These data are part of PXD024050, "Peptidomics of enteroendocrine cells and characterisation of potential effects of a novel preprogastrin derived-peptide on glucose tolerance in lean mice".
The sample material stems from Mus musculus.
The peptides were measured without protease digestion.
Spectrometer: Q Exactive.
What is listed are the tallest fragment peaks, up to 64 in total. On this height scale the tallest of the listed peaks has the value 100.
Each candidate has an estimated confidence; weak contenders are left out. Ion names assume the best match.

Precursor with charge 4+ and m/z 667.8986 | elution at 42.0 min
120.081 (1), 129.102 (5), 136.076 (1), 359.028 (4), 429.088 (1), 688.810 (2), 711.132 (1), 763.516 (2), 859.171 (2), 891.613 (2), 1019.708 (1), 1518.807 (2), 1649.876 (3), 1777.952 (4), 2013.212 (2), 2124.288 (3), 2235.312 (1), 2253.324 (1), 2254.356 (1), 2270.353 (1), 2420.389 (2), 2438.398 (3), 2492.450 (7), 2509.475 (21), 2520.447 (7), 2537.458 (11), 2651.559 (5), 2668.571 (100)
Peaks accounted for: 1518.807 is y13 | 1649.876 is y14 | 1777.952 is y15 | 763.516 is b7 | 891.613 is b8 | 1019.708 is b9 | 2124.288 is b18 | 2253.324 is b19 | 2438.398 is b21 | 2537.458 is b22 | 2235.312 is b19-H2O | 2420.389 is b21-H2O | 2520.447 is b22-NH3 | 2509.475 is a22 | 2668.571 is precursor
Peptide: ALIRVPLKKMKSIRETMKEQGVL - 0.90
Calculated monoisotopic mass: 2667.5656 Da | Precursor error: -0.1 ppm | Matched intensity: 82% | Backbone bonds with an ion: 8 of 22 | Neutral mass: 2667.565 Da